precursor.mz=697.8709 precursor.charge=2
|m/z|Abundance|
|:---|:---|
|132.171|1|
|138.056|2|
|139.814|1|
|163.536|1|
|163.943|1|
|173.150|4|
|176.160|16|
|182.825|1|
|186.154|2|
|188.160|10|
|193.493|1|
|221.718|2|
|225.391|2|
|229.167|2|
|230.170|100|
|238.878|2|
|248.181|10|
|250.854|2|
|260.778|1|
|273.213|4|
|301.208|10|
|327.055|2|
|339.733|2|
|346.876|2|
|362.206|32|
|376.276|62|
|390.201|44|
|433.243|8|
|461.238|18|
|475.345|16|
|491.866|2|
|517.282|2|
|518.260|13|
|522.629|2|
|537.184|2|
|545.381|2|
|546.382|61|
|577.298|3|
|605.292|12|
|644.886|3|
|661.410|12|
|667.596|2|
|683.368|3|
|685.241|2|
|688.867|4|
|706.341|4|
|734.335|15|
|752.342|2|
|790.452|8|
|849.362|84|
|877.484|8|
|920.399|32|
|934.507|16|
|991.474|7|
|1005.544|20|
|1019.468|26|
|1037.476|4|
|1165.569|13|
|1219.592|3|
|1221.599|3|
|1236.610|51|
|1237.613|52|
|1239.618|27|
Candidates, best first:
1. [TMT6plex]-C[Carbamidomethyl]AGSEDAVK[TMT6plex] 99%
Modifications: a TMT 6/10/11-plex tag on the N-terminus, carbamidomethylation on C1 and a TMT 6/10/11-plex tag on K9
Formula: C52[13C]8H101N13[15N]2O20S
Precursor mass error: -0.3 ppm
Cleavages seen: 8 of 8
From protein: Spectrin alpha chain, non-erythrocytic 1 (SPTAN1, Q13813)
Species: Homo sapiens
Measured neutral mass: 1393.727 Da
Stretches of unproven order: none
Marked peaks:
| m/z | ion |
|---|---|
| 230.170 | tag ion |
| 849.362 | b6 |
| 376.276 | y1 |
| 546.382 | y3 |
| 390.201 | b1 |
| 362.206 | a1 |
| 920.399 | b7 |
| 1019.468 | b8 |
| 1005.544 | y8 |
| 461.238 | b2 |
| 934.507 | y7 |
| 475.345 | y2 |
| 734.335 | b5 |
| 518.260 | b3 |
| 605.292 | b4 |
| 661.410 | y4 |
| 433.243 | a2 |
| 877.484 | y6 |
| 790.452 | y5 |
| 991.474 | a8 |
| 706.341 | a5 |
| 688.867 | parent-H2O++ |
| 577.298 | a4 |

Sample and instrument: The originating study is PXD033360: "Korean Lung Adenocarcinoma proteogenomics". The sample derives from Homo sapiens. The sample: material: lung tissue; clinical group: never-smoker lung adenocarcinoma without EGFR or ALK alteration; extract: tryptic peptides, high-pH reversed-phase fraction, global proteome; fraction: 23. The digesting enzyme was trypsin. The fragmentation method was HCD, and the measurements were made on Q Exactive.